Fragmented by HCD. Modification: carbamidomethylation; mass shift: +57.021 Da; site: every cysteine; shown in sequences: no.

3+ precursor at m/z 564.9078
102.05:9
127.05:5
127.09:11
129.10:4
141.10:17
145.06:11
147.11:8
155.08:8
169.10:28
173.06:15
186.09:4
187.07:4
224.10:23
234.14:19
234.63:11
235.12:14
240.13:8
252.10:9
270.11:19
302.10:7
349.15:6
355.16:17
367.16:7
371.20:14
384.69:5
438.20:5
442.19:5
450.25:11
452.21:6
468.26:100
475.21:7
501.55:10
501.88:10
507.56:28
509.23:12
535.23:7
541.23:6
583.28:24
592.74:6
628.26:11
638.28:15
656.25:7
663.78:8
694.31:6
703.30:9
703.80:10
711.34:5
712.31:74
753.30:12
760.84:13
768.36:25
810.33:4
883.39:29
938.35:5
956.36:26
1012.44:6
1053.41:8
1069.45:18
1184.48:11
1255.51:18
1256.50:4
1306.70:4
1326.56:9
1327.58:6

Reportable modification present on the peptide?
The answer is no.

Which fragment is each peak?
102.05,immonium E
127.09,GP-CO internal
129.10,y1-H2O
141.10,PA-CO internal
145.06,a2
147.11,y1
155.08,GP internal
169.10,PA internal
173.06,b2
186.09,GQ internal
187.07,AD internal
234.14,y2
234.63,y4++
235.12,PH internal
240.13,PAA internal
252.10,b3-H2O
270.11,b3
302.10,DGE internal
349.15,b4-H2O
355.16,PAAD internal
367.16,b4
371.20,y3
384.69,y7++
438.20,b5
442.19,y8++
450.25,y4-H2O
452.21,PPAAD internal
468.26,y4
475.21,y14+++
507.56,y15+++
509.23,b6
535.23,y10++
583.28,y5
592.74,y11++
628.26,y12++
663.78,y13++
694.31,y6-NH3
703.30,y14-H2O++
703.80,y14-NH3++
711.34,y6
712.31,y14++
760.84,y15++
768.36,y7
810.33,b9
883.39,y8
1012.44,y9
1069.45,y10
1184.48,y11
1255.51,y12
1326.56,y13

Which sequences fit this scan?
DGPPAADGEDGQDPHSK
How sure: 0.99